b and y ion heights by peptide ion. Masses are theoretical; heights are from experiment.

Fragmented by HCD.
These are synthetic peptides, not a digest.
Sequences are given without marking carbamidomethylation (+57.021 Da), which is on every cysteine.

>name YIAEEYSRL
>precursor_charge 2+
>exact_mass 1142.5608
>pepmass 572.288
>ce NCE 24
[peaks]
1. 277.155 <310> "b(2)"
2. 348.192 <70> "b(3)"
3. 375.235 <30> "y(3)"
4. 434.214 <20> "y(7) 2+"
5. 477.234 <30> "b(4)"
6. 490.756 <20> "y(8) 2+"
7. 506.740 <30> "b(8) 2+"
8. 538.298 <70> "y(4)"
9. 606.277 <20> "b(5)"
10. 667.341 <130> "y(5)"
11. 796.384 <170> "y(6)"
12. 867.421 <999> "y(7)"
13. 980.505 <40> "y(8)"

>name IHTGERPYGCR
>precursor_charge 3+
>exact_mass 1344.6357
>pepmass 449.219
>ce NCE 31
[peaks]
1. 175.119 <30> "y(1)"
2. 251.150 <190> "b(2)"
3. 326.647 <20> "y(5) 2+"
4. 352.198 <10> "b(3)"
5. 392.171 <30> "y(3)"
6. 404.698 <40> "y(6) 2+"
7. 497.730 <200> "y(8) 2+"
8. 548.254 <999> "y(9) 2+"
9. 555.234 <20> "y(4)"
10. 616.783 <150> "y(10) 2+"
11. 652.287 <130> "y(5)"

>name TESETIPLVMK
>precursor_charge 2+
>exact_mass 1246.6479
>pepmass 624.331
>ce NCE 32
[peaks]
1. 147.113 <90> "y(1)"
2. 231.098 <589> "b(2)"
3. 278.153 <160> "y(2)"
4. 294.183 <20> "y(5) 2+"
5. 318.130 <180> "b(3)"
6. 377.222 <130> "y(3)"
7. 447.172 <20> "b(4)"
8. 490.306 <20> "y(4)"
9. 548.220 <10> "b(5)"
10. 587.359 <999> "y(5)"
11. 700.443 <120> "y(6)"
12. 801.490 <240> "y(7)"
13. 930.533 <100> "y(8)"
14. 1017.565 <509> "y(9)"

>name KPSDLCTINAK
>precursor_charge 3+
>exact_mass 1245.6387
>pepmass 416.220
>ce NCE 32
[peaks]
1. 147.113 <260> "y(1)"
2. 157.097 <40> "b(3) 2+"
3. 218.150 <310> "y(2)"
4. 226.155 <210> "b(2)"
5. 271.153 <30> "b(5) 2+"
6. 273.666 <20> "y(5) 2+"
7. 313.187 <50> "b(3)"
8. 332.193 <709> "y(3)"
9. 353.681 <20> "y(6) 2+"
10. 428.214 <999> "b(4)"
11. 445.277 <430> "y(4)"
12. 541.298 <639> "b(5)"
13. 546.325 <779> "y(5)"
14. 701.329 <80> "b(6)"
15. 706.355 <130> "y(6)"
16. 802.376 <40> "b(7)"

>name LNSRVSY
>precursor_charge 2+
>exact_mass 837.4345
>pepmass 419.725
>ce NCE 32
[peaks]
1. 182.081 <190> "y(1)"
2. 228.134 <60> "b(2)"
3. 269.113 <90> "y(2)"
4. 471.267 <100> "b(4)"
5. 524.283 <50> "y(4)"
6. 570.336 <20> "b(5)"
7. 611.315 <639> "y(5)"
8. 657.368 <60> "b(6)"
9. 725.358 <999> "y(6)"

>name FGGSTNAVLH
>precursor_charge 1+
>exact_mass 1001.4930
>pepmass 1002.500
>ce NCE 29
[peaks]
1. 156.077 <769> "y(1)"
2. 262.119 <50> "b(3)"
3. 269.161 <999> "y(2)"
4. 349.151 <80> "b(4)"
5. 368.229 <509> "y(3)"
6. 439.266 <380> "y(4)"
7. 450.198 <70> "b(5)"
8. 553.309 <240> "y(5)"
9. 564.241 <140> "b(6)"
10. 635.278 <819> "b(7)"
11. 654.357 <120> "y(6)"
12. 734.347 <919> "b(8)"
13. 741.389 <70> "y(7)"
14. 798.410 <150> "y(8)"
15. 847.431 <519> "b(9)"
16. 855.432 <90> "y(9)"

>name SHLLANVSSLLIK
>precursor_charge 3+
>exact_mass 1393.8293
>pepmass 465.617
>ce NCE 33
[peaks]
1. 147.113 <280> "y(1)"
2. 225.098 <420> "b(2)"
3. 260.197 <350> "y(2)"
4. 261.655 <20> "b(5) 2+"
5. 287.202 <10> "y(5) 2+"
6. 318.677 <30> "b(6) 2+"
7. 330.718 <10> "y(6) 2+"
8. 338.182 <609> "b(3)"
9. 368.211 <40> "b(7) 2+"
10. 373.281 <220> "y(3)"
11. 411.727 <10> "b(8) 2+"
12. 451.266 <519> "b(4)"
13. 486.365 <140> "y(4)"
14. 522.303 <549> "b(5)"
15. 573.397 <519> "y(5)"
16. 636.346 <839> "b(6)"
17. 660.429 <999> "y(6)"
18. 735.415 <80> "b(7)"
19. 759.497 <110> "y(7)"
20. 1135.647 <10> "b(11)"

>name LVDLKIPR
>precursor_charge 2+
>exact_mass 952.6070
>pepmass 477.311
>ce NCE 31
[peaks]
1. 175.119 <80> "y(1)"
2. 213.160 <210> "b(2)"
3. 257.179 <50> "y(4) 2+"
4. 272.172 <180> "y(2)"
5. 313.721 <210> "y(5) 2+"
6. 328.187 <340> "b(3)"
7. 371.235 <480> "y(6) 2+"
8. 385.256 <280> "y(3)"
9. 420.769 <360> "y(7) 2+"
10. 441.271 <30> "b(4)"
11. 513.351 <410> "y(4)"
12. 569.366 <20> "b(5)"
13. 626.435 <320> "y(5)"
14. 682.450 <30> "b(6)"
15. 741.462 <999> "y(6)"
16. 840.530 <80> "y(7)"